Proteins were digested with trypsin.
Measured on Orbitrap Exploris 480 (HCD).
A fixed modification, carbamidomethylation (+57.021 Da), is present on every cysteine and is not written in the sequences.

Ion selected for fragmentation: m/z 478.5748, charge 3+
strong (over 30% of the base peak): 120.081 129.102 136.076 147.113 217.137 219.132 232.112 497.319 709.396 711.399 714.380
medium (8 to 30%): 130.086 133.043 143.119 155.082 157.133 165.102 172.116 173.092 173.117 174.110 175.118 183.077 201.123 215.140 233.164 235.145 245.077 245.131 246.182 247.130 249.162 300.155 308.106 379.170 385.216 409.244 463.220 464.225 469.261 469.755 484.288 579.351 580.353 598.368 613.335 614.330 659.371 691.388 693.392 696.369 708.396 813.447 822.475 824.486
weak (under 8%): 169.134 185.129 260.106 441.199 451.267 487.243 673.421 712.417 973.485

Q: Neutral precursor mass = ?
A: The value is 1432.703 Da, the product of (m/z − 1.00728) and 3.

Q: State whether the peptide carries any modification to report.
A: No reportable modification.

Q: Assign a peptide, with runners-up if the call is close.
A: EALFCVTEVHTK
Match probability: 99%

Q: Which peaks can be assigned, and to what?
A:
imm F 120.081
y1-H2O 129.102
y1-NH3 130.086
imm C(cam) 133.043
y1 147.113
a2 173.092
b2-H2O 183.077
y3 385.216
y4 484.288
y8++ 487.243
y5 613.335
y6-H2O 696.369
y6 714.380
y7 813.447
y8 973.485

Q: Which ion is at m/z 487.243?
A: m/z 487.243 corresponds to y8++, i.e. the last 8 residues (CVTEVHTK), charge 2+.

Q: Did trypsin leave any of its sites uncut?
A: Count: 0.